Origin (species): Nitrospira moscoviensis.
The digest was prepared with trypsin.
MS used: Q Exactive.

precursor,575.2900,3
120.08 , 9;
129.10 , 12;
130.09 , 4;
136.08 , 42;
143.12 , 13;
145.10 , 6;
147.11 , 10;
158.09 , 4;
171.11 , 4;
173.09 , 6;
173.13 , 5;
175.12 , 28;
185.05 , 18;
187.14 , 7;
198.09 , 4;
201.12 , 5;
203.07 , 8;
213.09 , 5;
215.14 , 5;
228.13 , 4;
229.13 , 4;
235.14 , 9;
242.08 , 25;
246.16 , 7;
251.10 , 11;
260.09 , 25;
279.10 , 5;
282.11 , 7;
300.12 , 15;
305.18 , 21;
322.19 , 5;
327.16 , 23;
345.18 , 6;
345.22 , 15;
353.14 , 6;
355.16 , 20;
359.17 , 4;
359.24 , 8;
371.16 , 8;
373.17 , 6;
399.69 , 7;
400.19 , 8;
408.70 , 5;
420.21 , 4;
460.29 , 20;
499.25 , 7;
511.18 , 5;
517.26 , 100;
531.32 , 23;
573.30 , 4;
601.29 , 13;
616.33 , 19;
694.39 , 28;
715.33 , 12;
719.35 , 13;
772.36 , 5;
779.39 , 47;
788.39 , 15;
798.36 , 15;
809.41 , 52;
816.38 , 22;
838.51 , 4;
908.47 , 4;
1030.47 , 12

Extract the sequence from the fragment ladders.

The precursor ion (m/z 575.2900, charge 3+) has a neutral mass of 1722.848 Da.

y ladder, starting at 19.018 for water plus a proton, read from the C-terminus:
y1 175.12: +156.10 = R
y2 246.16: +71.04 = A
y3 359.24: +113.08 = L/I
y4 460.29: +101.05 = T
y5 531.32: +71.03 = A
y6 694.39: +163.07 = Y
y7 809.41: +115.02 = D
y8 908.47: +99.06 = V
Step from the final y ion to the whole peptide (MH+): 815.39 = an unresolved gap

b series, read from the N-terminus, beginning at a proton (1.007):
b2 203.07: +202.06 = a gap that fits A + M, or C + V, or D + S (order open)
b3 359.17: +156.10 = R
b5 601.29: +242.12 = a gap that fits E + L/I, or K + N, or N + Q (order open)
b6 715.33: +114.04 = N
b7 816.38: +101.05 = T
b9 1030.47: +214.09 = a gap that fits D + V (order open)

Result: [202.06]R[242.12]NTVDYATLAR, incomplete where a mass is shown. Mass does not tell L from I, so L stands for either.

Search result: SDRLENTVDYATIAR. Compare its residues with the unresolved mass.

SD accounts for the 202.06 gap (calc. 202.059).
LE accounts for the 242.12 gap (calc. 242.127).
The peptide's calculated mass is 1722.854 Da.

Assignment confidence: near certain
Peaks accounted for: y1 175.12, y2 246.16, y3 359.24, y4 460.29, y5 531.32, y6 694.39, y7 809.41, y8 908.47, b2 203.07, b3 359.17, b5 601.29, b6 715.33, b7 816.38, b7^2 408.70, b9 1030.47, y1-NH3 158.09, y2-NH3 229.13, b2-H2O 185.05, b7-H2O 798.36, b7-H2O^2 399.69, b7-NH3^2 400.19, a5 573.30, a7 788.39, Y immonium 136.08